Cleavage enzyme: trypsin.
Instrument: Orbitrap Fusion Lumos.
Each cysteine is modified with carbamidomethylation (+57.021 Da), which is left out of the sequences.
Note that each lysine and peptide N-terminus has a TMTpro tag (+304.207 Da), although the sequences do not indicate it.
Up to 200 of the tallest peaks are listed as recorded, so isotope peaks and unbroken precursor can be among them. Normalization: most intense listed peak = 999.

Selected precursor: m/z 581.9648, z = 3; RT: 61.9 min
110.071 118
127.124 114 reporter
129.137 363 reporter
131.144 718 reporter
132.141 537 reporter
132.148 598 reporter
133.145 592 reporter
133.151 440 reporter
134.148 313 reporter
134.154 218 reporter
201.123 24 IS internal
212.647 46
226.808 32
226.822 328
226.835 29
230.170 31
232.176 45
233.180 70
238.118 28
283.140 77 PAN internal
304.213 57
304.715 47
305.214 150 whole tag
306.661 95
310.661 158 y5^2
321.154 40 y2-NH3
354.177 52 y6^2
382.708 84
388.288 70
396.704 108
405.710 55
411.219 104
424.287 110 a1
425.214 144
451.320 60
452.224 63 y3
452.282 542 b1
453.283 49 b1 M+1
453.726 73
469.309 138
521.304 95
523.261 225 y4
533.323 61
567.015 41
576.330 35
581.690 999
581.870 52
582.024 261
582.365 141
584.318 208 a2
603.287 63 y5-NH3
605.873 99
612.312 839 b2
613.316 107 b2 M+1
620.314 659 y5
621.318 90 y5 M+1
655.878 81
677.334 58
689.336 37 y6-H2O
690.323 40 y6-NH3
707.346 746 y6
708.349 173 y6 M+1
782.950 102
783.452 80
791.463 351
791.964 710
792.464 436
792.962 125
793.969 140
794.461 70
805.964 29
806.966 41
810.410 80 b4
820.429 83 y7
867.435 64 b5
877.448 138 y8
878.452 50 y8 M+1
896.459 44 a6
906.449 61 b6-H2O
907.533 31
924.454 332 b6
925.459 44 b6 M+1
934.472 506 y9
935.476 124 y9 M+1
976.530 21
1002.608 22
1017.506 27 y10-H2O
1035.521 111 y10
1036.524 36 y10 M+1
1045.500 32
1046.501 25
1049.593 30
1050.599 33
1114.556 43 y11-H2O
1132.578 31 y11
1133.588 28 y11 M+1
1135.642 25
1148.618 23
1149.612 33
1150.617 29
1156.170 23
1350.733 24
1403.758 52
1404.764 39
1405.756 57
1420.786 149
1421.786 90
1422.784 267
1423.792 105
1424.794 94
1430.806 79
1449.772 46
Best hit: FCPTGGISPANYR
Confidence: secure
Other possibilities: nothing close
Molecular formula: C71[13C]7H119N19[15N]2O22S
Theoretical neutral mass: 1742.8735 Da
Bonds covered: 10 of 12
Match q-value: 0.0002
Order taken from the database: N11-R13